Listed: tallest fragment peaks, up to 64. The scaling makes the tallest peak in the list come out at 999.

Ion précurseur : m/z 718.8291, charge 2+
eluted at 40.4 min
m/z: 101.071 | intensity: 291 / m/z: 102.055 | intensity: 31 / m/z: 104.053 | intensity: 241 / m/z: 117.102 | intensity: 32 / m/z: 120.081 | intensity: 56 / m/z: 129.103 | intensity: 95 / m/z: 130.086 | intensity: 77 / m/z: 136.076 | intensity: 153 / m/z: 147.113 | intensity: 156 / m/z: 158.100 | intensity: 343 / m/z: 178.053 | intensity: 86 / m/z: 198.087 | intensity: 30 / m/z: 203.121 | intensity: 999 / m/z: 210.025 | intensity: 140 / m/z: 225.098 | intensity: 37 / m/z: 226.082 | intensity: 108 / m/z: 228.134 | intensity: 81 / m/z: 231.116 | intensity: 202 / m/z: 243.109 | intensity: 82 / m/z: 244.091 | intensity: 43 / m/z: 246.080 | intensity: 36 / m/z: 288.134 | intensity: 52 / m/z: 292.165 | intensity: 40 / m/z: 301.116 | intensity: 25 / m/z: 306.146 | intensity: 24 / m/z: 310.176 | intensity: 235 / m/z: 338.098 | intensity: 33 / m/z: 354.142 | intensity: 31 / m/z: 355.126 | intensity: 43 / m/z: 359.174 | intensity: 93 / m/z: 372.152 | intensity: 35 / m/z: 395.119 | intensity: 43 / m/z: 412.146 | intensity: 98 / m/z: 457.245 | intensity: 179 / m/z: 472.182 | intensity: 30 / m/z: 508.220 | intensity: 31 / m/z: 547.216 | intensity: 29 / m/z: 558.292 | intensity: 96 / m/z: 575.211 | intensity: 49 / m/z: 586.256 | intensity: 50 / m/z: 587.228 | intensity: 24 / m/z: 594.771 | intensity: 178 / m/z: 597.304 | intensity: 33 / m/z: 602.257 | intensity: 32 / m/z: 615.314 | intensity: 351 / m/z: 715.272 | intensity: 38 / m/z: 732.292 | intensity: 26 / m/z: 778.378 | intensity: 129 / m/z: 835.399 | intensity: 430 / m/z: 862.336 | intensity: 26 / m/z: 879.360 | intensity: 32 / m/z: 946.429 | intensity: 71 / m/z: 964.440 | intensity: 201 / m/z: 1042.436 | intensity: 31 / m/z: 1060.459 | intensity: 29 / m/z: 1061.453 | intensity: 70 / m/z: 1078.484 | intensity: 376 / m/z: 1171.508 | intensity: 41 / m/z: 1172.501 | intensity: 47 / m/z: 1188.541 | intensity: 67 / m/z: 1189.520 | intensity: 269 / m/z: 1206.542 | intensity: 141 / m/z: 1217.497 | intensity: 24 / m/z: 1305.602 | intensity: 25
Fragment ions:
* 147.113 = y1
* 310.176 = y2
* 457.245 = y3
* 558.292 = y4
* 615.314 = y5
* 778.378 = y6
* 835.399 = y7
* 964.440 = y8
* 1078.484 = y9
* 1206.542 = y10
* 1305.602 = y11
* 231.116 = b2
* 359.174 = b3
* 602.257 = b5
* 879.360 = b8
* 129.103 = y1-H2O
* 130.086 = y1-NH3
* 292.165 = y2-H2O
* 597.304 = y5-H2O
* 946.429 = y8-H2O
* 1061.453 = y9-NH3
* 1188.541 = y10-H2O
* 1189.520 = y10-NH3
* 594.771 = y10-H2O++
* 862.336 = b8-NH3
* 203.121 = a2
* 226.082 = internal NE-H2O
* 228.134 = internal VQ
* 243.109 = internal QN
* 244.091 = internal NE
* 288.134 = internal GTF-H2O
* 301.116 = internal NEG
* 306.146 = internal GTF
* 354.142 = internal QNE-H2O
* 372.152 = internal QNE
* 101.071 = imm(Q)
* 102.055 = imm(E)
* 104.053 = imm(M)
* 120.081 = imm(F)
* 136.076 = imm(Y)
Possible identities:
#1 MVQNEGYGTFYK [confident, 99%]
Modifications: none
Precursor error: -0.4 ppm
Intensity explained: 81%
Backbone bonds with an ion: 11 of 11
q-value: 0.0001
Observed mass: 1435.644 Da
Order not shown by the fragments: none

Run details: The protein sample was treated with trypsin for digestion. Acquisition: HCD on Q Exactive.